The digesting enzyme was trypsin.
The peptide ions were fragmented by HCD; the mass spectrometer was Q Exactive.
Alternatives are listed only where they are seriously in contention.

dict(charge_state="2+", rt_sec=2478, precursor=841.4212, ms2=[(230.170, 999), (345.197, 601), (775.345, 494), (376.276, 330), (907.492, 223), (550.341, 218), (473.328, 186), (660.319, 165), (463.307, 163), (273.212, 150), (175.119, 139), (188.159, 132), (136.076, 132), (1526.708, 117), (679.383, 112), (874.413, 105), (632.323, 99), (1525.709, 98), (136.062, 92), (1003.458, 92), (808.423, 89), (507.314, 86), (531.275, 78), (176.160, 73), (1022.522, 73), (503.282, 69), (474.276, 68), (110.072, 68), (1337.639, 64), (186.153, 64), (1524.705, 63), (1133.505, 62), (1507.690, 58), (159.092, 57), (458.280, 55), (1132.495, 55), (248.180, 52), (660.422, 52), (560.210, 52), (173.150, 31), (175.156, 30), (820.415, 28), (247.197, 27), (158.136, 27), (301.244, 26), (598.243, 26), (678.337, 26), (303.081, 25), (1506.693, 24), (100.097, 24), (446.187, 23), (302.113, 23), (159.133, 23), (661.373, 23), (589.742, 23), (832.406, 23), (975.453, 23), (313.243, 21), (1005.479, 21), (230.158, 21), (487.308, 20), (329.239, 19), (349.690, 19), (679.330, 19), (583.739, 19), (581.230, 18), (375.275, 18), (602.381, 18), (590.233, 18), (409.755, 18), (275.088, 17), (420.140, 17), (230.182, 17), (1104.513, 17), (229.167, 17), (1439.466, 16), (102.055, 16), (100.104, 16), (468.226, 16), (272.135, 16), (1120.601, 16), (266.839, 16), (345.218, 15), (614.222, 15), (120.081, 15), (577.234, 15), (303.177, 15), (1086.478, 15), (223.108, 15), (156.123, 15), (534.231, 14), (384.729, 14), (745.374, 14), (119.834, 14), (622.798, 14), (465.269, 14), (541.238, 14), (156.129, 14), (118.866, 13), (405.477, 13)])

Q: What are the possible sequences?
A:
1) (tmt)-DWEDVEESSK(tmt) [almost certain]

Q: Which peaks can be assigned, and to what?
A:
- immonium E, 102.055
- immonium W, 159.092
- tag ion, 230.170
- b1, 345.197
- y1, 376.276
- y2, 463.307
- a2, 503.282
- b2, 531.275
- y3, 550.341
- a3, 632.323
- b3, 660.319
- y4-H2O, 661.373
- y4, 679.383
- b4, 775.345
- y5, 808.423
- prec-H2O 2+, 832.406
- b5, 874.413
- y6, 907.492
- b6, 1003.458
- y7, 1022.522
- b7, 1132.495
- b7 isotope, 1133.505
- y9, 1337.639